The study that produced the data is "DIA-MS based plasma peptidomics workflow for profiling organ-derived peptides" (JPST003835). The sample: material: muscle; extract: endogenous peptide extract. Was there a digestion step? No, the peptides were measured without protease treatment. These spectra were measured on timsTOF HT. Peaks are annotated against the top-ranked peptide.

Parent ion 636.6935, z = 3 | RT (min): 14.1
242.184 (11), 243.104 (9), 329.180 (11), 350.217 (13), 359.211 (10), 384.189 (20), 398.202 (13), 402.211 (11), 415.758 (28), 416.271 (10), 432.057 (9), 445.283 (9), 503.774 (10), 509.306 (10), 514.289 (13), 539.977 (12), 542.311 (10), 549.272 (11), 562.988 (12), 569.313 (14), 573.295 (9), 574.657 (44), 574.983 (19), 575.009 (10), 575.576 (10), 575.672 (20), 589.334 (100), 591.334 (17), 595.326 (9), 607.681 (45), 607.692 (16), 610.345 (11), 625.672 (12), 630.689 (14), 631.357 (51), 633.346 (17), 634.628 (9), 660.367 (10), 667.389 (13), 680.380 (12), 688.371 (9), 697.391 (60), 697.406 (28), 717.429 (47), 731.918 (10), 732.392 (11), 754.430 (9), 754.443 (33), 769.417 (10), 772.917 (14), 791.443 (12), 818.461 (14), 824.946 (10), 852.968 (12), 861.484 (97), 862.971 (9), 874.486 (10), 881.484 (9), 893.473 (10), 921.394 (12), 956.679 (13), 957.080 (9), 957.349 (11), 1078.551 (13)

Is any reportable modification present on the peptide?
No, there is none to report.

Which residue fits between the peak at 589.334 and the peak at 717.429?
A gap of 128.095 fits lysine (K), residue mass 128.095.

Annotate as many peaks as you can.
589.33  y6
861.48  y16²⁺
697.39  y13²⁺
717.43  y7
607.68  y17³⁺
574.66  y16³⁺
415.76  y8²⁺
384.19  b4-H2O
633.35  y12²⁺
630.69  precursor-H2O³⁺
350.22  y7-H2O²⁺
1078.55  b10
852.97  y16-NH3²⁺
329.18  int. SQI
732.39  b14²⁺
660.37  b12²⁺
359.21  y7²⁺
893.47  b8
824.95  b16²⁺
881.48  b17²⁺
445.28  y4

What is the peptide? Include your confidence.
* SVSQIKSYGQLKSGGQLK (confidence 99%)